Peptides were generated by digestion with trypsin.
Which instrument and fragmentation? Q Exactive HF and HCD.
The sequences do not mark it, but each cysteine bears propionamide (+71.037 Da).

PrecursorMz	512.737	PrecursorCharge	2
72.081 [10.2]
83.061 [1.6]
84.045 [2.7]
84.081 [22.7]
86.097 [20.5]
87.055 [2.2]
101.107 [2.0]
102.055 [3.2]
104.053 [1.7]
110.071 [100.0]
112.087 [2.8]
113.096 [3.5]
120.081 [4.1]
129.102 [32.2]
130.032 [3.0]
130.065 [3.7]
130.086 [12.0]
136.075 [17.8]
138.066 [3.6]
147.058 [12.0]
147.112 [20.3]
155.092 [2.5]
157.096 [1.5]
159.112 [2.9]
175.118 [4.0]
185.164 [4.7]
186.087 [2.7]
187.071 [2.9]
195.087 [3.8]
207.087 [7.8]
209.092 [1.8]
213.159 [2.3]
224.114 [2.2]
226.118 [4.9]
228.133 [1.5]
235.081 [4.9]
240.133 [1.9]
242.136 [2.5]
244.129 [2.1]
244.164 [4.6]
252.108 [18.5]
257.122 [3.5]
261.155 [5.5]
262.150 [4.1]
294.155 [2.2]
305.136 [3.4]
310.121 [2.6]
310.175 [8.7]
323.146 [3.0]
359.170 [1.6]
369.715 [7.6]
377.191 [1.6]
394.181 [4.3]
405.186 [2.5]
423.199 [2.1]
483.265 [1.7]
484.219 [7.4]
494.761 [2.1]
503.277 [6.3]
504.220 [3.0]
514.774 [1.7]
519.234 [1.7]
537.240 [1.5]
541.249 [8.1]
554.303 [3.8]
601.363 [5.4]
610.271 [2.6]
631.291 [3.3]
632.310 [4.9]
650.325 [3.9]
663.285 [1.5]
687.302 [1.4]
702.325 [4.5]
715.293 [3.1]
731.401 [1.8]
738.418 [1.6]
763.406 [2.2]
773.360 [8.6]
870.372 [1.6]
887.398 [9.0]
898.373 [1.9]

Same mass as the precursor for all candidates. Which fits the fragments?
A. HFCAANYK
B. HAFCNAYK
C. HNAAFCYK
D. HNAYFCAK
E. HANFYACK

It is C, HNAAFCYK. b and y ion matches: 4 for A, 4 for B, 12 for C, 6 for D and 4 for E.

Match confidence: 99%
Peak labels: 147.112 [y(1)] | 310.175 [y(2)] | 484.219 [y(3)] | 631.291 [y(4)] | 702.325 [y(5)] | 773.360 [y(6)] | 887.398 [y(7)] | 252.108 [b(2)] | 323.146 [b(3)] | 394.181 [b(4)] | 541.249 [b(5)] | 715.293 [b(6)] | 129.102 [y(1)-18] | 130.086 [y(1)-17] | 870.372 [y(7)-17] | 235.081 [b(2)-17] | 305.136 [b(3)-18] | 224.114 [a(2)] | 687.302 [a(6)] | 504.220 [prec-17^2] | 186.087 [int NA] | 257.122 [int NAA] | 84.081 [imm K-17] | 87.055 [imm N] | 101.107 [imm K] | 110.071 [imm H] | 120.081 [imm F] | 136.075 [imm Y]